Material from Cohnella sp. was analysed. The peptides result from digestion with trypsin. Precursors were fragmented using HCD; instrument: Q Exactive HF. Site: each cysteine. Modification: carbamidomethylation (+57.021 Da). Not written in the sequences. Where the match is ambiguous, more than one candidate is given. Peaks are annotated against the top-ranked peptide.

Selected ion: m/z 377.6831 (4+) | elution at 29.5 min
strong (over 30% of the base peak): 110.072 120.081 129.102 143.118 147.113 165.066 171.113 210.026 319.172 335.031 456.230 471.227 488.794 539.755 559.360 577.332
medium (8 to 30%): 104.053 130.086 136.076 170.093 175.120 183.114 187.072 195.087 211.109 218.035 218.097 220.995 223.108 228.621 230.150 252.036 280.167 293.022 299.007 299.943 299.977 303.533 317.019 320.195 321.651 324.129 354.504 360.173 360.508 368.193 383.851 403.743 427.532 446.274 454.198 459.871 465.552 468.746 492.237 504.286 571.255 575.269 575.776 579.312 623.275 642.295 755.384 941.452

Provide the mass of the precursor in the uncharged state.
1506.703 Da, calculated as (m/z − 1.00728) × 4.

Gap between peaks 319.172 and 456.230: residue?
Delta = 137.058; match: histidine (H) (residue mass 137.059).

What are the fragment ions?
M immonium 104.053
H immonium 110.072
y1 175.120
b2-NH3 211.109
y4++ 228.621
y3 319.172
y6++ 321.651
internal-HGE 324.129
y10+++ 360.173
y10+++ M+1 360.508
y11+++ 383.851
y12+++ 427.532
y4 456.230
y13+++ 465.552
y9++ 471.227
y10++ 539.755
y5 571.255
y11++ 575.269
y11++ M+1 575.776
y6 642.295
y7 755.384
y9 941.452

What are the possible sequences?
LNMAHGELADHSGR, probability 0.99

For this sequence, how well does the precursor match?
The m/z calculates to 377.6822, so the error is +2.3 ppm.

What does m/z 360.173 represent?
m/z 360.173: y10+++, the last 10 residues (HGELADHSGR), charge 3+.